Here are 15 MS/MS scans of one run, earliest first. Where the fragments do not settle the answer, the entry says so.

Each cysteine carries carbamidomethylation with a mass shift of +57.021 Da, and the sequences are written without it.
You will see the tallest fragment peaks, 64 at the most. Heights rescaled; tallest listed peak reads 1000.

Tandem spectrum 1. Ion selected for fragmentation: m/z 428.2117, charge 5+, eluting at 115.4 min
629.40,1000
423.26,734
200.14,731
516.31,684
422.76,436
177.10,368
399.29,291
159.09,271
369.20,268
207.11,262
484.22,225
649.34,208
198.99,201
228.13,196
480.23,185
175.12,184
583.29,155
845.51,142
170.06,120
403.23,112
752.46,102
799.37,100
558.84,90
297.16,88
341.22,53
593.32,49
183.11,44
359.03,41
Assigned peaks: 175.12 -> y1 +R, 369.20 -> y3 +GH, 484.22 -> y4 +D, 583.29 -> y5 +V, 799.37 -> y7 +SE, 159.09 -> immonium W
Top hit: IAWECDHALKISEVDGHR picked at isotope +1
Posterior probability: 0.90
PTMs: only the fixed ones
Calculated monoisotopic mass: 2135.0218 Da
Protein match: Flagellar brake protein YcgR (ycgR, Q88EQ6)
Position in protein: 90-107

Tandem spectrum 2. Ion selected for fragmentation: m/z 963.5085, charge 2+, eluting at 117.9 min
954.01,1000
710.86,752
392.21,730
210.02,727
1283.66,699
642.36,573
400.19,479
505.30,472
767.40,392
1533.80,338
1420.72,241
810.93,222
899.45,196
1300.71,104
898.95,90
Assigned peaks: 392.21 -> y4, 505.30 -> y5 +L, 642.36 -> y6 +H, 400.19 -> b3 +RQD, 1283.66 -> b11, 1420.72 -> b12 +H, 710.86 -> b12^2, 1533.80 -> b13 +L, 767.40 -> b13^2, 810.93 -> b14^2 +S, 954.01 -> prec-H2O^2
Top hit: RQDLTGEEIQLHLSTGK picked at isotope +1
Posterior probability: 0.80
Runners-up: RQDLASEEIQLHLSTGK picked at isotope +1 [0.10]
Another sequence also explains some of the peaks.

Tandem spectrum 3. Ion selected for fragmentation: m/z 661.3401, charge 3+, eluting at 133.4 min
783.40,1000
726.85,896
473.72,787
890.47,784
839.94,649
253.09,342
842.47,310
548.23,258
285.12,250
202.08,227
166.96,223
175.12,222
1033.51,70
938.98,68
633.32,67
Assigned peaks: 175.12 -> y1 +R, 726.85 -> y12^2, 783.40 -> y13^2 +I, 839.94 -> y14^2 +L, 890.47 -> y15^2 +T, 202.08 -> b2 +NS, 285.12 -> b3-H2O
Top hit: NSTLIQTDRFALSETER picked at isotope +1
Posterior probability: 0.90
PTMs: none
Calculated monoisotopic mass: 1979.9912 Da
Protein match: NADH-quinone oxidoreductase subunit E (nuoE, Q88FH4)
Position in protein: 2-18

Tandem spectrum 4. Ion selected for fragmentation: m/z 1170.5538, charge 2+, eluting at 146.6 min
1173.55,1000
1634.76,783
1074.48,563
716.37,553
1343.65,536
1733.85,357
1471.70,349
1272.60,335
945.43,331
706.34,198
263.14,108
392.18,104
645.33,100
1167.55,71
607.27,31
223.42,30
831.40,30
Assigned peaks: 645.33 -> y6, 716.37 -> y7 +A, 831.40 -> y8 +N(deam), 945.43 -> y9 +N, 1074.48 -> y10 +E, 1173.55 -> y11 +V, 1272.60 -> y12 +V, 1343.65 -> y13 +A, 1471.70 -> y14 +Q, 1634.76 -> y15 +Y, 1733.85 -> y16 +V, 263.14 -> b2 +YV, 392.18 -> b3 +E, 607.27 -> b5 +SQ, 706.34 -> b6 +V, 1167.55 -> b10
Top hit: YVESQVYQAVVENN(deam)AAEQAAR
Posterior probability: 0.95
PTMs: deamidation on N14
Calculated monoisotopic mass: 2339.1030 Da
Precursor error: -4.2 ppm
Protein match: ATP synthase gamma chain (atpG, Q88BX3)
Position in protein: 222-242

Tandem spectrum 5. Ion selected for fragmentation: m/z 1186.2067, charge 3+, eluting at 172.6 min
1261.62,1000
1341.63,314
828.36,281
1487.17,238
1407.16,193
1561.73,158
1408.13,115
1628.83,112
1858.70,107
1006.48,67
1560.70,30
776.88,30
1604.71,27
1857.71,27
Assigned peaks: 828.36 -> y7, 776.88 -> y14^2, 1006.48 -> y19^2, 1261.62 -> y25^2, 1341.63 -> y26^2 +C, 1407.16 -> y27^2 +M, 1487.17 -> y28^2 +C, 1560.70 -> y29^2 +F
Top hit: SVYSFCMCPGGTVVAATSEPGRVVTN(deam)GMSQYSR
Posterior probability: 0.80

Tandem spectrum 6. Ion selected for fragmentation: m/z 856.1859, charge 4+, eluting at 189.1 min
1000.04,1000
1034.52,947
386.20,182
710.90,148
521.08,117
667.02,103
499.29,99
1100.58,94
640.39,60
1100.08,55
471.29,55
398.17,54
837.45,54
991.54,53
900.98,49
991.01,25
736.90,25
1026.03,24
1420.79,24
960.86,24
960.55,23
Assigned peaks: 736.90 -> y14^2, 900.98 -> y17^2 +QTV, 1000.04 -> y19^2 +PT, 667.02 -> y19^3, 1100.08 -> y21^2 +SL, 991.54 -> y19-NH3^2, 398.17 -> b4-H2O, 1100.58 -> y21^2 13C
Top hit: ETQGFDLDSVQSLPTQTVAAEAACRPVTVSLK picked at isotope +3
Posterior probability: 0.60

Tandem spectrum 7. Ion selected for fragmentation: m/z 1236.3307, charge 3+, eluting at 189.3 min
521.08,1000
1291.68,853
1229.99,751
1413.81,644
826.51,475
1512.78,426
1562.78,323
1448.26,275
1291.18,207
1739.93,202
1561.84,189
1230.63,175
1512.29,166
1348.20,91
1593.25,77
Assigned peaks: 826.51 -> y7, 1413.81 -> y12, 1291.18 -> y23^2, 1348.20 -> y24^2 +N, 1448.26 -> y26^2 +SL, 1512.29 -> y27^2 +Q, 1229.99 -> prec-NH3^3, 1291.68 -> y23^2 13C, 1512.78 -> y27^2 13C
Top hit: QVIELVQSLNPRPGSQIESSEPEYVVPDVIVRK picked at isotope +2
Posterior probability: 0.45
Runners-up: Q(deam)VIELVQSLNPRPGSQIESSEPEYVVPDVIVRK picked at isotope +1 [0.05]; QVIELVQ(deam)SLNPRPGSQIESSEPEYVVPDVIVRK picked at isotope +1 [0.05]
A deamidated peptide is hard to tell from a heavier isotope of the unmodified one.

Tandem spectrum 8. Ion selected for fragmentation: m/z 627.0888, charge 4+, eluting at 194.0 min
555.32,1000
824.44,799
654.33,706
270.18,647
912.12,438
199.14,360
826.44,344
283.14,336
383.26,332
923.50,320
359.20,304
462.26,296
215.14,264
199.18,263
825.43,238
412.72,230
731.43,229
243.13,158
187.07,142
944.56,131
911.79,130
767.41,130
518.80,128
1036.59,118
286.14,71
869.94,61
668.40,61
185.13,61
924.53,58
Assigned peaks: 359.20 -> y3 +PSR, 654.33 -> y6 +GTH, 767.41 -> y7 +I, 824.44 -> y8 +G, 412.72 -> y8^2, 923.50 -> y9 +V, 462.26 -> y9^2, 1036.59 -> y10 +I, 518.80 -> y10^2, 199.14 -> b2 +VV, 270.18 -> b3 +A, 383.26 -> b4 +L, 668.40 -> b7 +VGE, 185.13 -> internal AL, 187.07 -> internal GE, 215.14 -> internal TL, 243.13 -> internal LE, 286.14 -> internal VGE
Top hit: VVALVGEVGEDGTLEIVGIGTHPSR picked at isotope +1
Posterior probability: 0.45
Runners-up: VVALVGEVADDGTLEIVGIGTHPSR picked at isotope +1 [0.45]
Another sequence also explains some of the peaks.

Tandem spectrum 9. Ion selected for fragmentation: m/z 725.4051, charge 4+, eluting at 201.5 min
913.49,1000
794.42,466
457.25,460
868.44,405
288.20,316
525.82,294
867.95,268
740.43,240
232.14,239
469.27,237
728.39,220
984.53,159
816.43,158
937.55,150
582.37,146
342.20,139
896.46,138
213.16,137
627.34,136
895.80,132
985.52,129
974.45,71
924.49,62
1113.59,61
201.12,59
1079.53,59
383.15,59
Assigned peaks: 288.20 -> y2 +LR, 794.42 -> y15^2, 867.95 -> y16^2 +F, 924.49 -> y17^2 +L, 937.55 -> b8, 469.27 -> b8^2, 525.82 -> b9^2 +I, 582.37 -> b10^2 +L, 740.43 -> b13-NH3^2, 868.44 -> y16^2 13C
Top hit: IKRPLAEEILFGELAEHGGVVHVDLR picked at isotope +1
Posterior probability: 0.45
Runners-up: IKRPLAEEILFGELAEHGGVVHVDIR picked at isotope +1 [0.15]
Mass alone cannot separate the I and L versions.

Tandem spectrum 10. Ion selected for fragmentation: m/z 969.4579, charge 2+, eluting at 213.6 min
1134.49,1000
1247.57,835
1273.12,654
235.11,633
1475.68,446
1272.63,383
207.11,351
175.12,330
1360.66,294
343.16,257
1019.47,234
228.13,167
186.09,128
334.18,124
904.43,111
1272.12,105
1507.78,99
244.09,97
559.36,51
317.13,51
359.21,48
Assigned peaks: 175.12 -> y1 +R, 559.36 -> y5, 904.43 -> y8 +DDD, 1019.47 -> y9 +D, 1134.49 -> y10 +D, 1247.57 -> y11 +L, 1360.66 -> y12 +L, 1475.68 -> y13 +D, 235.11 -> b2 +SF, 334.18 -> b3 +V, 207.11 -> a2, 228.13 -> internal VQ, 244.09 -> internal QD, 343.16 -> internal VQD
Top hit: SFVQDLLDDDDDATIVR picked at isotope +1
Posterior probability: 0.98
PTMs: none
Calculated monoisotopic mass: 1935.9062 Da
Protein match: cyclic-guanylate-specific phosphodiesterase (PP_0914, Q88PD6)
Position in protein: 613-629

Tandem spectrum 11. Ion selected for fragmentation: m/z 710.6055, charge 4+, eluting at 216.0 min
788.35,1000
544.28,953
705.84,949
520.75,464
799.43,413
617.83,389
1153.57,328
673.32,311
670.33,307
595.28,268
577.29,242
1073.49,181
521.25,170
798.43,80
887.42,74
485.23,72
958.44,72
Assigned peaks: 544.28 -> y5, 673.32 -> y6 +E, 788.35 -> y7 +D, 887.42 -> y8 +V, 485.23 -> b8^2, 520.75 -> b9^2 +A, 1153.57 -> b10 +L, 577.29 -> b10^2, 670.33 -> b11^2 +W, 705.84 -> b12^2 +A
Top hit: RHGLDNFEALWALQLDAVDEPNTGR picked at isotope +2
Posterior probability: 0.65
Runners-up: RHGLNDFEALWALQLDAVDEPNTGR picked at isotope +2 [0.25]
Another sequence also explains some of the peaks.

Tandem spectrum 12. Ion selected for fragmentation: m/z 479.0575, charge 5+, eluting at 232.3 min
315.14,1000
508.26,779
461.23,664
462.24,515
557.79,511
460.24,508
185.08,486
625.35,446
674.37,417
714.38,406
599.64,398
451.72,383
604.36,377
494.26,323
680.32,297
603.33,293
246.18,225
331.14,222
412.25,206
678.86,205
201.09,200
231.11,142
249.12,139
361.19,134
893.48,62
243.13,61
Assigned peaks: 246.18 -> y2 +VK, 603.33 -> y5 +EEV, 674.37 -> y6 +A, 451.72 -> b7^2, 508.26 -> b8^2 +I, 557.79 -> b9^2 +V, 678.86 -> b11^2 +LE, 714.38 -> b12^2 +A
Top hit: AKRAECWIVLEAAFAAEEVVK picked at isotope +1
Posterior probability: 0.90
PTMs: only the fixed ones
Calculated monoisotopic mass: 2389.2464 Da
Protein match: 30S ribosomal protein S1 (rpsA, Q88M03)
Position in protein: 107-127

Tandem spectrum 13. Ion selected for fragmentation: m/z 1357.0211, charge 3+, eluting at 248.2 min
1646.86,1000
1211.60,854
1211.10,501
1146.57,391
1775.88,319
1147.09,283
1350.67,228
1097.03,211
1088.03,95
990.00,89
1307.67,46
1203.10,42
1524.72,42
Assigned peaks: 1646.86 -> y15, 1775.88 -> y16 +E, 1307.67 -> b12, 1097.03 -> b20^2, 1146.57 -> b21^2 +V, 1211.10 -> b22^2 +E, 1203.10 -> y22-H2O^2, 1088.03 -> b20-H2O^2, 1350.67 -> prec-NH3^3, 1211.60 -> b22^2 13C
Top hit: ELQAMLGHSVQLHSIGEFSQVEPEETGLSFVENAILK picked at isotope +2
Posterior probability: 0.60

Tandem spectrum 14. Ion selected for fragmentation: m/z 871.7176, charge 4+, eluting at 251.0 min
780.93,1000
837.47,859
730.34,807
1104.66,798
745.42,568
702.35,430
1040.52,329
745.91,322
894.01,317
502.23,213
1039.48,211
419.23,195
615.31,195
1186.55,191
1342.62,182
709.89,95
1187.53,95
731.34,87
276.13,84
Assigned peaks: 1104.66 -> y10, 709.89 -> y13^2 +DAQ, 745.42 -> y14^2 +A, 780.93 -> y15^2 +A, 837.47 -> y16^2 +L, 894.01 -> y17^2 +L, 419.23 -> b4, 702.35 -> b7 +PGE
Top hit: FAVTPGEPAGIGPDLCLLLAADAQPHPLIAITSR picked at isotope +2
Posterior probability: 0.60

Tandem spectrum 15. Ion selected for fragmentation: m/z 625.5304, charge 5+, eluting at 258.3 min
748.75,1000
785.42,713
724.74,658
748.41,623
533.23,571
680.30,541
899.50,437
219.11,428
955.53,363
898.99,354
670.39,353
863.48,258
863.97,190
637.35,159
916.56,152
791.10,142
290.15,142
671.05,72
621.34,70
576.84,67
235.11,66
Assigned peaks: 916.56 -> y9, 576.84 -> y11^2 +HV, 863.48 -> y16^2, 898.99 -> y17^2 +A, 955.53 -> y18^2 +I, 637.35 -> y18^3, 670.39 -> y19^3 +V, 724.74 -> y20^3 +Y, 748.41 -> y21^3 +A, 791.10 -> y22^3 +Q, 219.11 -> b2 +FA, 290.15 -> b3 +A, 533.23 -> b6 +AGD, 680.30 -> b7 +F, 235.11 -> internal AY, 748.75 -> y21^3 13C, 899.50 -> y17^2 13C
Top hit: FAAAGDFAQAYVIAHEIGHHVQTLLGVSAK picked at isotope +2
Posterior probability: 0.90
PTMs: none
Calculated monoisotopic mass: 3120.6145 Da
Protein match: Zinc metalloprotease (ypfJ, Q88E11)
Position in protein: 179-208

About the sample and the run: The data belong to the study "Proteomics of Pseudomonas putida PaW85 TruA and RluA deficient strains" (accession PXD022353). Taxon: Pseudomonas putida KT2440. Sample details: strain: PaW85 (KT2440 isogenic); material: whole cells; genotype: wild type; medium: M9 glucose + casamino acids; time: mid-log phase. The protein sample was treated with trypsin for digestion. Spectrometer: LTQ Orbitrap XL.